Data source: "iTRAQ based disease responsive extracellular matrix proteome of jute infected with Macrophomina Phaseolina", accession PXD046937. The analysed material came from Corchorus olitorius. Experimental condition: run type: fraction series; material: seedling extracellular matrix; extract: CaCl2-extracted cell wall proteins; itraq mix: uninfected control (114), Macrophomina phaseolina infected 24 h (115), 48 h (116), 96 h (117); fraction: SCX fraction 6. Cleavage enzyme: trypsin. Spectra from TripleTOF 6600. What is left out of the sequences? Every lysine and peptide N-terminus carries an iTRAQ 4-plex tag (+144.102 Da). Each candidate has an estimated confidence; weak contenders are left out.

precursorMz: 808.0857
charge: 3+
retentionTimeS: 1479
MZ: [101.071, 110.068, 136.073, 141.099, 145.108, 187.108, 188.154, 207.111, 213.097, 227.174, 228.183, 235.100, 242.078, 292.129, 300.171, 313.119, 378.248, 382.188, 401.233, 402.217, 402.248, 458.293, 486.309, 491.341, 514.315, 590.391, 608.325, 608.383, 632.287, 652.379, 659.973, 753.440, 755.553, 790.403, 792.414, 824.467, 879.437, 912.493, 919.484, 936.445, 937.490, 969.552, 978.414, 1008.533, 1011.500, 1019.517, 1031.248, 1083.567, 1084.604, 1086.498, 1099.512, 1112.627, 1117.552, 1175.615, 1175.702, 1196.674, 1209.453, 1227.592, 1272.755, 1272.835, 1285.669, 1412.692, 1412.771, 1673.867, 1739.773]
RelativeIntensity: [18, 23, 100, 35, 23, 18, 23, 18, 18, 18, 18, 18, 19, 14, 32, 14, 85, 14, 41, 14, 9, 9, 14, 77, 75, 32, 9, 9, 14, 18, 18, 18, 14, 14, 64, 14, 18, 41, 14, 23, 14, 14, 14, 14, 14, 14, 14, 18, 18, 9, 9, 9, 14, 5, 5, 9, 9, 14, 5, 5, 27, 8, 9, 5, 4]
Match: AANLYDSGYQLNGSAYVISK
Est. probability: 99%
Mods: only the fixed ones
Molecular formula: C103[13C]6H168N26[15N]2O34
Theoretical neutral mass: 2421.2420 Da
Precursor error: -2.8 ppm
Cleavages seen: 11 of 19
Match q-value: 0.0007
Source protein: Peptidase M16C associated domain-containing protein (COLO4_32675, A0A1R3GYM4)
Location: 904-923
Protein's organism: Corchorus olitorius
Fragment matches:
imm Q 101.071
imm Y 136.073
cleaved tag 145.108
a1 188.154
internal-YQ 292.129
y2 378.248
b3 401.233
y3 491.341
b4 514.315
y4 590.391
y5 753.440
b6 792.414
b7 879.437
b8 936.445
y17++ 1011.500
b9 1099.512
b10 1227.592